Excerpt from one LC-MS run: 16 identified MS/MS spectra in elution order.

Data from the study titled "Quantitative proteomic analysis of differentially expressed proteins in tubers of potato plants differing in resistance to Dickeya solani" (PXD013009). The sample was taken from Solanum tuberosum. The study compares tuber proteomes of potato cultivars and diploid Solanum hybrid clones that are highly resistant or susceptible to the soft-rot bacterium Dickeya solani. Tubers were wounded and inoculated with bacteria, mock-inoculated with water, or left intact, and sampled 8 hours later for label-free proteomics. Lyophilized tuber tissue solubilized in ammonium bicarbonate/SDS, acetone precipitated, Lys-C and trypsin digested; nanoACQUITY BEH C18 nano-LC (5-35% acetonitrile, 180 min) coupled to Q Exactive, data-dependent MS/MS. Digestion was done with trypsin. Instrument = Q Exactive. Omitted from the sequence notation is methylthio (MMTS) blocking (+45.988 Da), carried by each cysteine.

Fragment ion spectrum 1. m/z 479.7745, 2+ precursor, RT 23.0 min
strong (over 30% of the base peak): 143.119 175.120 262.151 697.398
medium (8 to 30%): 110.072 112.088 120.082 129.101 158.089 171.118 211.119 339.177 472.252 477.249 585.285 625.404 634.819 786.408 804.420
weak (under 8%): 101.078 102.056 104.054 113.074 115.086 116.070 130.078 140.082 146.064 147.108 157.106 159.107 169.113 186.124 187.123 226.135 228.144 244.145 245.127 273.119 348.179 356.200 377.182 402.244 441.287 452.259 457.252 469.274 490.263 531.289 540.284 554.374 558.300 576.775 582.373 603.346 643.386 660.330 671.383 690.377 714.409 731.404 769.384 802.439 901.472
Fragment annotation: y1 at 175.120, y2 at 262.151, y3 at 377.182, y4 at 490.263, y5 at 603.346, y6 at 731.404, b2 at 228.144, b3 at 356.200, b5 at 582.373, b6 at 697.398, y2-17 at 245.127, y4-18 at 472.252, b2-17 at 211.119, b3-17 at 339.177, b4-17 at 452.259, a5 at 554.374, Imm-R-17 at 112.088
Shortlist:
#1 ARQIIDSR | 99%
Precursor mass error: -1.2 ppm; Cleavages seen: 6 of 7; Observed mass: 957.534 Da

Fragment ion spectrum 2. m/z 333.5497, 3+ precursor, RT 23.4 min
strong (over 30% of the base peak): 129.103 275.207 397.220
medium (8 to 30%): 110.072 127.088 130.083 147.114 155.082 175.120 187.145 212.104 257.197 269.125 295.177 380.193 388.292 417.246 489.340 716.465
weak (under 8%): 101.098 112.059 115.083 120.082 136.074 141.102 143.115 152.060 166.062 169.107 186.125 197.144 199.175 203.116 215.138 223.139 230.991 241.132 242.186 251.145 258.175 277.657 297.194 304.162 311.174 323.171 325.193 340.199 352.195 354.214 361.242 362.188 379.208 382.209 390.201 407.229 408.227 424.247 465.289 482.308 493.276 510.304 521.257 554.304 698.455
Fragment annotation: y1 at 147.114, y2 at 275.207, y3 at 388.292, y4 at 489.340, y7 at 716.465, b2 at 186.125, b4 at 340.199, b5 at 397.220, b6 at 510.304, y1-18 at 129.103, y2-18 at 257.197, y7-18 at 698.455, b4-17 at 323.171, b5-18 at 379.208, b5-17 at 380.193, b6-17 at 493.276, a6 at 482.308, int GPG at 212.104, int GPGG at 269.125
Shortlist:
#1 KGPGGITIKK | 99%
Precursor mass error: -1.1 ppm; Cleavages seen: 8 of 9; Observed mass: 997.627 Da

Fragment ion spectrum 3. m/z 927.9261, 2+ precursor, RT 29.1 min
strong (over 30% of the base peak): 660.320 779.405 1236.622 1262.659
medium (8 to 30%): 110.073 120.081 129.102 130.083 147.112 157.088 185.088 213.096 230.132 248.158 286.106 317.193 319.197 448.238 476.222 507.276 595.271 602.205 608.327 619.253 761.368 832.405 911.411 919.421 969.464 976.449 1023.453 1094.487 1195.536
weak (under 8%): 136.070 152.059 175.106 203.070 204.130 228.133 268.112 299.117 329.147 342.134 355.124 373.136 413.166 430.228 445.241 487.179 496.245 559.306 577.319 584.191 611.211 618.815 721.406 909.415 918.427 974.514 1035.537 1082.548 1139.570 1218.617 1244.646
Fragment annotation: y1 at 147.112, y2 at 248.158, y3 at 319.197, y4 at 448.238, y6 at 660.320, y7 at 761.368, y8 at 832.405, y9 at 969.464, y10 at 1082.548, y11 at 1139.570, y12 at 1236.622, y12^2 at 618.815, b10 at 1023.453, b11 at 1094.487, b12 at 1195.536, y1-18 at 129.102, y4-18 at 430.228, y12-18 at 1218.617, b3-18 at 286.106, b4-18 at 373.136, b5-18 at 487.179, b6-17 at 602.205, precursor-17^2 at 919.421, int PDEA at 413.166, Imm-H at 110.073
Shortlist:
#1 DSTSNNPGLHATPDEATK | 99%
Precursor mass error: -0.8 ppm; Cleavages seen: 11 of 17; Observed mass: 1853.838 Da

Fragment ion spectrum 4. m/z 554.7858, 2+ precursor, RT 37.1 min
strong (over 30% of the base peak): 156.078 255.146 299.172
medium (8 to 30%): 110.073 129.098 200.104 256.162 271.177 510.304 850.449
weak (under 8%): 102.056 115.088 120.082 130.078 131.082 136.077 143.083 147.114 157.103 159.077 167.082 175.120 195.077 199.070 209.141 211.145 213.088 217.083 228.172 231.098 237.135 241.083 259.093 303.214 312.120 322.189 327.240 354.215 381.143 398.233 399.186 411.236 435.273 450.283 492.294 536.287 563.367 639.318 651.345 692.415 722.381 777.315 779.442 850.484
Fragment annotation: y1 at 147.114, y2 at 303.214, y3 at 450.283, y4 at 563.367, y5 at 692.415, y6 at 779.442, y7 at 850.484, b2 at 259.093, b2-18 at 241.083, b3-18 at 312.120, a1 at 102.056, a2 at 231.098, Imm-F at 120.082
Shortlist:
#1 EEASEIFRK | 90%
Precursor mass error: +0.9 ppm; Cleavages seen: 7 of 8; Observed mass: 1107.557 Da

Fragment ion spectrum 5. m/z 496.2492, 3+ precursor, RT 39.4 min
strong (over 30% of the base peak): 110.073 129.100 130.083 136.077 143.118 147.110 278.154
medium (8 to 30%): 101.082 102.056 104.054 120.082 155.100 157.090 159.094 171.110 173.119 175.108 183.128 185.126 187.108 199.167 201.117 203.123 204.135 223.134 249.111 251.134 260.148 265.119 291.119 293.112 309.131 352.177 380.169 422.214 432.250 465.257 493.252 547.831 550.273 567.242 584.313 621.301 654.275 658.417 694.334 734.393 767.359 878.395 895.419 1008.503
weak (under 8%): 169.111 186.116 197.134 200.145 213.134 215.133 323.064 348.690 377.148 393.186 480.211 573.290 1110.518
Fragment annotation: y1 at 147.110, y2 at 278.154, y3 at 393.186, y4 at 480.211, y5 at 567.242, y6 at 654.275, y7 at 767.359, y8 at 895.419, y9 at 1008.503, y10^2 at 573.290, y13^2 at 694.334, b2 at 171.110, y1-18 at 129.100, y8-17 at 878.395, y11-18^2 at 621.301, b7-17^2 at 352.177, a2 at 143.118, int GNH at 309.131, int AGNH at 380.169, int GNHL at 422.214, int NHLQ at 493.252, Imm-M at 104.054, Imm-H at 110.073
Shortlist:
#1 VAGNHLQISSSDMK | 99%
Precursor mass error: +0.8 ppm; Cleavages seen: 12 of 13; Observed mass: 1485.726 Da

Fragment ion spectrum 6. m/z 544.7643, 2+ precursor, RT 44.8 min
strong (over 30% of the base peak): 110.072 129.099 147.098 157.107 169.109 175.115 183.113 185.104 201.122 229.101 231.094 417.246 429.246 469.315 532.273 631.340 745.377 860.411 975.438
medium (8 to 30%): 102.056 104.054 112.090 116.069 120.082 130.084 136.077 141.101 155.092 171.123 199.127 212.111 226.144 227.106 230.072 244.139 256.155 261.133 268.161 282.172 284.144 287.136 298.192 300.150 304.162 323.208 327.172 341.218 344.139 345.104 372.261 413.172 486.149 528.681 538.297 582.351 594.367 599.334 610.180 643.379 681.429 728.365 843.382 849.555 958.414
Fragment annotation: y2 at 304.162, y3 at 417.246, y4 at 532.273, y5 at 631.340, y6 at 745.377, y7 at 860.411, y8 at 975.438, y1-18 at 157.107, y2-17 at 287.136, y7-17 at 843.382, y8-17 at 958.414, a2 at 201.122, int DDN at 345.104, Imm-E at 102.056
Shortlist:
#1 LDDNVDLER | 99%
Precursor mass error: -0.5 ppm; Cleavages seen: 7 of 8; Observed mass: 1087.514 Da

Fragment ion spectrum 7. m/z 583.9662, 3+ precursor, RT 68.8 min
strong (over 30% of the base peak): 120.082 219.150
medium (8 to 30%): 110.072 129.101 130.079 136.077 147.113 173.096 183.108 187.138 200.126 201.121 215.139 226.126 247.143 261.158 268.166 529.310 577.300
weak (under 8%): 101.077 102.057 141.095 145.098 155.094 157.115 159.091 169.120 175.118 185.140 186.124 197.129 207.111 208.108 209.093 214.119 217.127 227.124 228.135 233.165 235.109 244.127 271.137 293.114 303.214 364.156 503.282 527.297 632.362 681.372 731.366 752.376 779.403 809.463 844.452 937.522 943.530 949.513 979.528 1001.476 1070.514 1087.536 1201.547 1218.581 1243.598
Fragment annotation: y1 at 147.113, y2 at 261.158, y4 at 503.282, y9 at 1087.536, y10 at 1218.581, y13^2 at 752.376, b2 at 247.143, y1-18 at 129.101, y2-17 at 244.127, y9-17 at 1070.514, y10-17 at 1201.547, a2 at 219.150, Imm-F at 120.082
Shortlist:
#1 FVATIMSERPDLENK | 90%
Precursor mass error: +0.0 ppm; Cleavages seen: 6 of 14; Observed mass: 1748.877 Da

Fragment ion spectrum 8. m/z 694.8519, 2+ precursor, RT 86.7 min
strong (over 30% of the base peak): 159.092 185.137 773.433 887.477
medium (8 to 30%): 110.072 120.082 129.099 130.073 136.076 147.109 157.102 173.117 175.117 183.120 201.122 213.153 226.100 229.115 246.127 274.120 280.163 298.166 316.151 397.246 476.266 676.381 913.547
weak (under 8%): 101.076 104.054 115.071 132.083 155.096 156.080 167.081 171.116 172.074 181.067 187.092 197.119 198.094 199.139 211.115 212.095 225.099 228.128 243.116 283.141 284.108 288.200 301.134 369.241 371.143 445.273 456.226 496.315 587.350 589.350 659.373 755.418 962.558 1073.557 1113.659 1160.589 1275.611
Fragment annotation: y1 at 175.117, y2 at 288.200, y4 at 476.266, y5 at 589.350, y6 at 676.381, y7 at 773.433, y8 at 887.477, y9 at 1073.557, y10 at 1160.589, y11 at 1275.611, b2 at 229.115, b3 at 316.151, y7-18 at 755.418, a2 at 201.122, int SW at 274.120, Imm-M at 104.054, Imm-W at 159.092
Shortlist:
#1 IDSWNPSIGMIR | 99%
Precursor mass error: -1.9 ppm; Cleavages seen: 10 of 11; Observed mass: 1387.689 Da

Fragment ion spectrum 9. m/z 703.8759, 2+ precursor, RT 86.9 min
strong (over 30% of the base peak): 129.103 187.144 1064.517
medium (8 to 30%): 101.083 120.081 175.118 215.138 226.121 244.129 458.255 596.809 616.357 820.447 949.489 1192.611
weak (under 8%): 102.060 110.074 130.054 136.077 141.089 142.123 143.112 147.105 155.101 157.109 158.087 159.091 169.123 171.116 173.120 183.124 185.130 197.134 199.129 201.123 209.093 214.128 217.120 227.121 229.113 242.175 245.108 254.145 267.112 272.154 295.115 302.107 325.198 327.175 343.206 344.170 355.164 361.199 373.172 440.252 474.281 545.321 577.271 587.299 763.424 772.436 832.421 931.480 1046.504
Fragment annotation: y1 at 175.118, y2 at 361.199, y3 at 474.281, y4 at 545.321, y5 at 616.357, y6 at 763.424, y7 at 820.447, y8 at 949.489, y9 at 1064.517, y10 at 1192.611, y10^2 at 596.809, b2 at 215.138, b4 at 458.255, b5 at 587.299, y1-18 at 157.109, y2-17 at 344.170, y8-18 at 931.480, y9-18 at 1046.504, b4-18 at 440.252, a2 at 187.144, int AL at 185.130, int KD at 244.129, int KDE-18 at 355.164, int KDE at 373.172, Imm-F at 120.081, Imm-W at 159.091
Shortlist:
#1 TIKDEGFAALWR | 99%
Precursor mass error: +1.3 ppm; Cleavages seen: 10 of 11; Observed mass: 1405.737 Da

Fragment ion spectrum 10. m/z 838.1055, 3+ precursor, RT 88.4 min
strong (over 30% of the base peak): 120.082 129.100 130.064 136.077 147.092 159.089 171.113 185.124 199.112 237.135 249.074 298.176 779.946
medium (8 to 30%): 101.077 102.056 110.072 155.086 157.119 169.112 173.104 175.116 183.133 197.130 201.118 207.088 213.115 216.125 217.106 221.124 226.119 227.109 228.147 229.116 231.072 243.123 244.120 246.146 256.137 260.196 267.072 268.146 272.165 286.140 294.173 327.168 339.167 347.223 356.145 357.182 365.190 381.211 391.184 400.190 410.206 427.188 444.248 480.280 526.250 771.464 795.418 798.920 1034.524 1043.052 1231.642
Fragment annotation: y2 at 260.196, y3 at 347.223, y7 at 771.464, y11 at 1231.642, y19^2 at 1043.052, b3 at 286.140, b4 at 357.182, y19-17^2 at 1034.524, b4-18 at 339.167, b5-18 at 410.206, a2 at 171.113, Imm-E at 102.056
Shortlist:
#1 TPSAAPAEEVISKTEETPVVESIK | 90%
Precursor mass error: -0.4 ppm; Cleavages seen: 7 of 23; Observed mass: 2511.295 Da

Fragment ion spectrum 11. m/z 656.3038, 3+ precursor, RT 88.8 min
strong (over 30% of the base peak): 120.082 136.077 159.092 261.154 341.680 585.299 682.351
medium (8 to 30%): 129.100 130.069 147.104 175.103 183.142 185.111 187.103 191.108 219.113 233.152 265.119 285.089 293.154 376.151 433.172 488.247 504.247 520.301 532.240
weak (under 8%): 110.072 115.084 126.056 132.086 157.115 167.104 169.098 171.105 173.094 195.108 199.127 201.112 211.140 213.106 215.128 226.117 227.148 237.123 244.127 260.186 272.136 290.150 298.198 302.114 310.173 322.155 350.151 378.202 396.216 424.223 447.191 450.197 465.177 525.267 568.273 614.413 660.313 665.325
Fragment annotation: y4 at 488.247, y5 at 585.299, y5^2 at 293.154, y6 at 682.351, y6^2 at 341.680, b2 at 219.113, b3 at 290.150, y5-17 at 568.273, y6-17 at 665.325, int AP at 169.098, int WD at 302.114, int YW-28 at 322.155, int YW at 350.151, int PYD at 376.151, int PYDG at 433.172, int APYD at 447.191, int YWD at 465.177, int PYDGV at 532.240, Imm-F at 120.082, Imm-Y at 136.077, Imm-W at 159.092
Shortlist:
#1 FAAPYDGVYWDPPPSER | 90%
Precursor mass error: -0.1 ppm; Cleavages seen: 5 of 16; Observed mass: 1965.890 Da

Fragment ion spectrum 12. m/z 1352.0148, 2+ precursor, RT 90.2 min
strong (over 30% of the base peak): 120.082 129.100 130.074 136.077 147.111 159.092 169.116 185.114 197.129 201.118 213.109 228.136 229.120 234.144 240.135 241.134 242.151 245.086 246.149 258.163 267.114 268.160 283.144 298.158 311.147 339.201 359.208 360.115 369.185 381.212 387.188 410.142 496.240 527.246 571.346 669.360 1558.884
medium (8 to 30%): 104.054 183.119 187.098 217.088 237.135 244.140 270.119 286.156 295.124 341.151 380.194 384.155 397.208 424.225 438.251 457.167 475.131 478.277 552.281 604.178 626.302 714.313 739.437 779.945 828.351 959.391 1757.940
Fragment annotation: y1 at 147.111, y2 at 234.144, y3 at 381.212, y4 at 496.240, y6 at 714.313, y7 at 828.351, y8 at 959.391, b2 at 286.156, y1-18 at 129.100, a2 at 258.163, Imm-M at 104.054, Imm-F at 120.082, Imm-W at 159.092
Shortlist:
#1 WVDEDDEPDAGPGDMDMNSMDFSK | 90%
Precursor mass error: +2.1 ppm; Cleavages seen: 8 of 23; Observed mass: 2702.015 Da

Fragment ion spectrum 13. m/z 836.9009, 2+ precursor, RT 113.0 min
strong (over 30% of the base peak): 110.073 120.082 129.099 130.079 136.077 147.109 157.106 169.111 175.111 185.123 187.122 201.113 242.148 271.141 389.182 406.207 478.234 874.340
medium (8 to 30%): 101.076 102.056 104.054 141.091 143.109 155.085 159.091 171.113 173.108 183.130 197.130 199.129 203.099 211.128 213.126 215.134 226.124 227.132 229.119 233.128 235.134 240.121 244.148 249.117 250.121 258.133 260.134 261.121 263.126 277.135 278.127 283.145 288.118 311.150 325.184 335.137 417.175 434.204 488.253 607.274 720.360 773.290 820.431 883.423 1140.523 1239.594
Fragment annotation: y4 at 478.234, y5 at 607.274, y6 at 720.360, y7 at 883.423, y9 at 1140.523, y10 at 1239.594, b3 at 271.141, b4 at 434.204, y3-18 at 389.182, b4-17 at 417.175, a4 at 406.207, int GNY at 335.137, Imm-E at 102.056, Imm-M at 104.054, Imm-Y at 136.077
Shortlist:
#1 VGNYVEQYIEAMEK | 99%
Precursor mass error: +3.5 ppm; Cleavages seen: 7 of 13; Observed mass: 1671.787 Da

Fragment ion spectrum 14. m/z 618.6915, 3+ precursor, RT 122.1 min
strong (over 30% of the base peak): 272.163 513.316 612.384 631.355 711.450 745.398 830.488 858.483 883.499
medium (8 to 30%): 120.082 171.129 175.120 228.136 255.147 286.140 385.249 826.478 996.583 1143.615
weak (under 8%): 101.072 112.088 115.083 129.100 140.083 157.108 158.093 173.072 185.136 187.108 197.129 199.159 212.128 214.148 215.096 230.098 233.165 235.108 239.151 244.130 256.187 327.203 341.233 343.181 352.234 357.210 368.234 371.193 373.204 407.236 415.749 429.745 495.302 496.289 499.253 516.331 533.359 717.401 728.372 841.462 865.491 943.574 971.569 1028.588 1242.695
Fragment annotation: y1 at 175.120, y4 at 513.316, y5 at 612.384, y6 at 711.450, y7 at 826.478, y8 at 883.499, y9 at 996.583, b3^2 at 185.136, b4 at 516.331, b5 at 631.355, b6 at 745.398, b6^2 at 373.204, b7 at 858.483, b7^2 at 429.745, b8 at 971.569, b9 at 1028.588, b10 at 1143.615, b11 at 1242.695, y1-18 at 157.108, y1-17 at 158.093, y2-17 at 255.147, y4-18 at 495.302, y4-17 at 496.289, y8-18 at 865.491, b2-17 at 239.151, b3-17 at 352.234, b6-17 at 728.372, b7-17 at 841.462, a6 at 717.401, a7 at 830.488, a8 at 943.574, int NI at 228.136, int LGD at 286.140, int VVQ at 327.203, int GDVV at 371.193, Imm-Q at 101.072, Imm-R-17 at 112.088, Imm-F at 120.082
Shortlist:
#1 VRLFDNILGDVVQIPR | 99%
Precursor mass error: +0.2 ppm; Cleavages seen: 11 of 15; Observed mass: 1853.053 Da

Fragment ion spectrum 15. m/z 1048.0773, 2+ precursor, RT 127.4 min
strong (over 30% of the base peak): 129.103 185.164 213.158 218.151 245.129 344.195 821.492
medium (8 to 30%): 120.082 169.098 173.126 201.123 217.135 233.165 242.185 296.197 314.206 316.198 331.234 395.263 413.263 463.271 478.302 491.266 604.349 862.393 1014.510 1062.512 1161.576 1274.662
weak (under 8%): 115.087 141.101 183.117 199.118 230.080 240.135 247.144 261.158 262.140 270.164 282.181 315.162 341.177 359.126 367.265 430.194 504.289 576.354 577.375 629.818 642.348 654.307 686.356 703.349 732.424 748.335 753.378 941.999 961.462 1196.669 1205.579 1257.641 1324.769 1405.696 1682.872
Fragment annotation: y2 at 218.151, y3 at 331.234, y4 at 478.302, y5 at 577.375, y7 at 821.492, y10 at 1196.669, y11 at 1324.769, y14 at 1682.872, y16^2 at 941.999, b2 at 213.158, b3 at 314.206, b6 at 642.348, b9 at 1014.510, b10 at 1161.576, b11 at 1274.662, b12^2 at 686.356, y2-17 at 201.123, b3-18 at 296.197, b4-18 at 395.263, b7-18 at 753.378, b11-17 at 1257.641, a2 at 185.164, int PF-28 at 217.135, int FI-28 at 233.165, int IK at 242.185, int PF at 245.129, int FV at 247.144, int FI at 261.158, int PFV at 344.195, int TVND at 430.194, int PFVF at 491.266, int PFVFI at 604.349, Imm-F at 120.082
Shortlist:
#1 LVTVNDEKDFIPFVFIKA | 99%
Precursor mass error: -0.0 ppm; Cleavages seen: 14 of 17; Observed mass: 2094.140 Da

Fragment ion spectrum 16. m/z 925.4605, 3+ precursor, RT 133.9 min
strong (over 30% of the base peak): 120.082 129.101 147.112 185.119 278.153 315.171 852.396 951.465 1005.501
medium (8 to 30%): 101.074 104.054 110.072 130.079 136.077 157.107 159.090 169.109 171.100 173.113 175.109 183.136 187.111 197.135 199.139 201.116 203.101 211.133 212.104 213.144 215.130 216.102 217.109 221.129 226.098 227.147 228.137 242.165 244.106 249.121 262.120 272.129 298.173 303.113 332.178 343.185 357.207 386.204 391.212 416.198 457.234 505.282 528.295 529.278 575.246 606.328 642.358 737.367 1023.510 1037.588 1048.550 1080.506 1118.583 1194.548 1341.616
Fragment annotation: y1 at 147.112, y2 at 278.153, y4 at 505.282, y5 at 606.328, y6 at 737.367, y7 at 852.396, y8 at 951.465, y9 at 1080.506, y10 at 1194.548, y11 at 1341.616, b9 at 1005.501, b10 at 1118.583, y1-18 at 129.101, Imm-M at 104.054, Imm-F at 120.082
Shortlist:
#1 LKDSQNTFALLTTFNEVDMTNLMK | 99%
Precursor mass error: -2.5 ppm; Cleavages seen: 12 of 23; Observed mass: 2773.360 Da